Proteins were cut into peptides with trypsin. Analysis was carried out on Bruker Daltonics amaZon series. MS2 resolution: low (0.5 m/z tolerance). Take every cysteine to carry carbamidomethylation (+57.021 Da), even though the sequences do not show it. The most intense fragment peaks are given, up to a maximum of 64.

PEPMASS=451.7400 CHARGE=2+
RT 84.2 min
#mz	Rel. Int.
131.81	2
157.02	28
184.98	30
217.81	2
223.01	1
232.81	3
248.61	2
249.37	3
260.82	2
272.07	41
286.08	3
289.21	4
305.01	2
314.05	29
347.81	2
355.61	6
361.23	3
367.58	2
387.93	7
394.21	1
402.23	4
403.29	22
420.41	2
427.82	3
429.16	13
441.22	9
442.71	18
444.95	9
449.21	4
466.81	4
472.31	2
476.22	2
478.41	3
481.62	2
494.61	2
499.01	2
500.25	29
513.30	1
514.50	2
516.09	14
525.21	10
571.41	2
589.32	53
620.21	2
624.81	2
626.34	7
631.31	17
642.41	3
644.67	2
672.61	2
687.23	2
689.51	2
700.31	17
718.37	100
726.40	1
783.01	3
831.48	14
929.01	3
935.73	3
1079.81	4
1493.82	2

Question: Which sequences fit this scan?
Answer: ALEWMPR
Certainty: very high, 98%

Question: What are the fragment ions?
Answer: 718.37: y5, 589.32: y4, 272.07: y2, 184.98: b2, 314.05: b3, 500.25: b4, 157.02: a2 or y1-18, 403.29: y3, 442.71: parent-18(2+), 631.31: b5, 700.31: y5-18, 831.48: y6

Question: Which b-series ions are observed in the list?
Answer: b2, b3, b4 and b5.

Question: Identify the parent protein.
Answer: 6-oxocyclohex-1-ene-1-carbonyl-CoA hydratase (oah, A0A975BRH0), residues 2 to 8.